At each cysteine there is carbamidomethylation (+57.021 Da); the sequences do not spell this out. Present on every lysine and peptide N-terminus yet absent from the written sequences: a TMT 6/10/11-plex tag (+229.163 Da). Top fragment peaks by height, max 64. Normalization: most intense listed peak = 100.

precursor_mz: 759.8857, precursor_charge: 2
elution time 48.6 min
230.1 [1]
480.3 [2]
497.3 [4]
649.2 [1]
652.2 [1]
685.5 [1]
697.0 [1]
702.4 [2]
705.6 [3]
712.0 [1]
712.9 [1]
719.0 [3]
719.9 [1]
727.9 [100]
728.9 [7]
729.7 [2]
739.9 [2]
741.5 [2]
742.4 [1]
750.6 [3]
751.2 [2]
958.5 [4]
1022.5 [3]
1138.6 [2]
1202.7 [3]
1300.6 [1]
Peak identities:
ion	m/z
y_4	497.3
y_8	958.5
b_7	1022.5
y_10	1202.7
Peptide call: SPM(+15.99)QTTMPPQR
Confidence: 85%
PTMs: oxidation on M3 | Monoisotopic mass: 1517.7533 Da | Share of listed intensity explained: 9% | Cleavages seen: 3 of 10 | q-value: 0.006 | Protein: Nodal modulator 3 (PAPYR_3891, A0ABQ8UQM5) | Protein positions: 977-987 | Taxon: Paratrimastix pyriformis

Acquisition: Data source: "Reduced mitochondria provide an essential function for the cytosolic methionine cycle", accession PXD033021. The sample under study is from Paratrimastix pyriformis. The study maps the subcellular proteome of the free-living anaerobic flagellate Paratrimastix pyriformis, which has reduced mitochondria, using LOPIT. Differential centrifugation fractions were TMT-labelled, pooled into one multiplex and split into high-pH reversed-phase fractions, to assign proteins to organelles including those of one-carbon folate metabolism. The protease used was trypsin. Setup: Orbitrap Fusion, CID. Fragment masses are of low resolution, good to about 0.5 m/z.